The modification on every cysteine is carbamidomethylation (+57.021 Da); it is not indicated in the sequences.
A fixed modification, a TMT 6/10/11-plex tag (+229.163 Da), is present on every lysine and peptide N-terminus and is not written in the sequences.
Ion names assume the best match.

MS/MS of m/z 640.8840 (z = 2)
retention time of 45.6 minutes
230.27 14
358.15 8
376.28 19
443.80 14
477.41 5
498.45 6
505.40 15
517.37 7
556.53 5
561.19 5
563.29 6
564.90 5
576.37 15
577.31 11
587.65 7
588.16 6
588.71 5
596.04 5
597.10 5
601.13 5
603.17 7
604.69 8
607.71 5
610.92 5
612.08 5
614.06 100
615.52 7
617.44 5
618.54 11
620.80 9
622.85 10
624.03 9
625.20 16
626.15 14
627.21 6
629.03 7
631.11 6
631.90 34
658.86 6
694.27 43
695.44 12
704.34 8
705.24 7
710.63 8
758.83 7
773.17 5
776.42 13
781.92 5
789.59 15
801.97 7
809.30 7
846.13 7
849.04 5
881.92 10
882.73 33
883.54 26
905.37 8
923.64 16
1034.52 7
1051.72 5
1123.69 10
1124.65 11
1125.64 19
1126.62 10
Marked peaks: 376.28 [y1+]; 477.41 [a2+]; 505.40 [y2+ or b2+]; 618.54 [y3+]; 631.90 [p-H2O++]; 776.42 [y5+ or b5+]; 905.37 [b6+]; 923.64 [y6+]
Best candidate: QFSALEK
How sure: 90%
Mods: only the fixed ones
Monoisotopic mass: 1279.7542 Da
Cleavages seen: 3 of 6
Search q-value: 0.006
Species: Mus musculus

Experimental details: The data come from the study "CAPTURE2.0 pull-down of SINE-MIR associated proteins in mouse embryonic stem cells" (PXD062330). The sample was sourced from Mus musculus. Enzyme used for proteolysis: trypsin. Mass spectrometer: Orbitrap Eclipse. Fragmentation method: CID. MS2 resolution: low (0.5 m/z tolerance).